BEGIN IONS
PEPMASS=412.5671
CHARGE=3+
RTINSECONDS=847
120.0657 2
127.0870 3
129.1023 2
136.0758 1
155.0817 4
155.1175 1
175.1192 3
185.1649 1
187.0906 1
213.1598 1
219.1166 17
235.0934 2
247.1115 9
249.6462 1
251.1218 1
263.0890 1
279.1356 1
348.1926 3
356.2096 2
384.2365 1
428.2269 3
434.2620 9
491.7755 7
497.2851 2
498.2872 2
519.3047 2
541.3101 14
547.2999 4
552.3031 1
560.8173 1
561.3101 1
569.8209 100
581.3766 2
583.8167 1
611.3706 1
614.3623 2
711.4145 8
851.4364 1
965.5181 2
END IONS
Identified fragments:
y1 175.1192
y5 614.3623
y6 711.4145
y6++ 356.2096
y7++ 434.2620
y8++ 491.7755
y9++ 541.3101
y10++ 569.8209
b2 155.0817
y8-NH3 965.5181
y10-H2O++ 560.8173
y10-NH3++ 561.3101
a2 127.0870
internal GVDR 428.2269
Leading candidate: PGVDRPPTQLR
Assignment confidence: confident, 99%
Molecular formula: C53H90N18O16
Precursor error: +1.0 ppm
Share of listed intensity explained: 72%
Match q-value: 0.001
Observed mass: 1234.679 Da
Stretches of unproven order: P7-L10

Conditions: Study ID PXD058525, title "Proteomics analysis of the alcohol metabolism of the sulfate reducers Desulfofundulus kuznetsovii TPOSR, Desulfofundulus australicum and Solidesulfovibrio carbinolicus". Conditions of this sample: organism: Desulfofundulus kuznetsovii; strain: TPOSR; material: cells; genotype: wild type; treatment: electron donor: lactate (control); dose: 20 mM; time: mid-exponential phase; setting: 55 °C. Proteins were digested with trypsin. Fragment spectra were generated by HCD and measured on Orbitrap Exploris 480.